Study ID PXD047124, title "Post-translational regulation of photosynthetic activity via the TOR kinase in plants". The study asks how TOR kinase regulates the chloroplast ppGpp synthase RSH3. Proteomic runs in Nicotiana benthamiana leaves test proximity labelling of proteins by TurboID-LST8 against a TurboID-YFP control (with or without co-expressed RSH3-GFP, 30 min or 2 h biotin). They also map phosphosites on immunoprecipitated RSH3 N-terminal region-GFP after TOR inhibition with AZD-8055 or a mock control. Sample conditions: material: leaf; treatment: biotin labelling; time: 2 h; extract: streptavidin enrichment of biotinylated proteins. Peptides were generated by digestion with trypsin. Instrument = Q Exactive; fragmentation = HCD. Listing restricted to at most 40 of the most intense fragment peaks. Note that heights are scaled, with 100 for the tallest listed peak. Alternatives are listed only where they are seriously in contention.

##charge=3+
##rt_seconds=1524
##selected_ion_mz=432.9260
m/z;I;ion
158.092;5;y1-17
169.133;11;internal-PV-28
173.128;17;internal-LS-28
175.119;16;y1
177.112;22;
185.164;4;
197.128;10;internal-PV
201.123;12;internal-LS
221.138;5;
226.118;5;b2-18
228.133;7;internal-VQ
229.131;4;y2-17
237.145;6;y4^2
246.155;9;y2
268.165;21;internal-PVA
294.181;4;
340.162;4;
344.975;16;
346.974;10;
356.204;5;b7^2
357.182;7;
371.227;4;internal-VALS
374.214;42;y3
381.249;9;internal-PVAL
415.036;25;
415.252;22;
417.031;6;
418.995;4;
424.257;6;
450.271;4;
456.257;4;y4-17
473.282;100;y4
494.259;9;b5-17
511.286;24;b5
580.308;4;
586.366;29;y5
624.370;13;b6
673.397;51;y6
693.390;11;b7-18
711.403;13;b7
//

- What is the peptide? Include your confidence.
  DKPVALSIVQAR, 0.99

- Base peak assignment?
  The annotation at m/z 473.282 is y4, which stands for the last 4 residues (VQAR), charge 1+.

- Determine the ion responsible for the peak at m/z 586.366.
  Peak at m/z 586.366, assigned y5: the last 5 residues (IVQAR), charge 1+.